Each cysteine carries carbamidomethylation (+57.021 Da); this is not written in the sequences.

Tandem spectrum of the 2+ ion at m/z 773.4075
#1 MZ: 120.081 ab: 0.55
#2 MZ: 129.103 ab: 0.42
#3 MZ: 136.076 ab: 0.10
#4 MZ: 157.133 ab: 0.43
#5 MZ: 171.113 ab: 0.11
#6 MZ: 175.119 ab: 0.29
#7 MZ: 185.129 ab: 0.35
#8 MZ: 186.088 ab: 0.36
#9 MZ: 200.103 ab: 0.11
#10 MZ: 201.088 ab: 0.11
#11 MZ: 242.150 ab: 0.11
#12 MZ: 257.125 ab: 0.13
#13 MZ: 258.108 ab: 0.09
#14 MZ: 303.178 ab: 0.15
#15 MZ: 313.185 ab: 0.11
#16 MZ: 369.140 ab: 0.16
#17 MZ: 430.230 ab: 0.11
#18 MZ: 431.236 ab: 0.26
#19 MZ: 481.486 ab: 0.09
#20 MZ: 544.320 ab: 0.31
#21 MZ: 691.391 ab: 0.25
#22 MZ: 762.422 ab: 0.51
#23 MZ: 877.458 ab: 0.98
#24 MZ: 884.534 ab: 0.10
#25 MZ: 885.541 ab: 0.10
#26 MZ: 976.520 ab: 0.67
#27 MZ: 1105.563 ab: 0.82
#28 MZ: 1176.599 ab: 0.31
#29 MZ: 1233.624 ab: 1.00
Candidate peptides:
1. IAQGAEVDAFIQGAR (high)
PTMs: none
Calculated mass: 1544.7947 Da
Share of listed intensity explained: 87%
Bonds covered: 12 of 14
Measured neutral mass: 1544.800 Da
Peak identities:
| m/z | ion |
|---|---|
| 1233.624 | y12 |
| 877.458 | y8 |
| 1105.563 | y10 |
| 976.520 | y9 |
| 120.081 | imm(F) |
| 762.422 | y7 |
| 157.133 | a2 |
| 186.088 | int QG |
| 185.129 | b2 |
| 544.320 | y5 |
| 1176.599 | y11 |
| 175.119 | y1 |
| 431.236 | y4 |
| 691.391 | y6 |
| 303.178 | y3 |
| 257.125 | int AQG |
| 200.103 | int AQ |
| 313.185 | b3 |
| 201.088 | int AE |
| 242.150 | int IQ |
| 258.108 | int GAE |

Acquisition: The sample under study is from Microbacterium sp. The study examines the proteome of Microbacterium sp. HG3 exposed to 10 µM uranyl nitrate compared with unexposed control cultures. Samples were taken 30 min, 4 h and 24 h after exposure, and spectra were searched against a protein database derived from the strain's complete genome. Conditions of this sample: strain: HG3. Protein cleavage by trypsin. Note that the instrument was Q Exactive HF.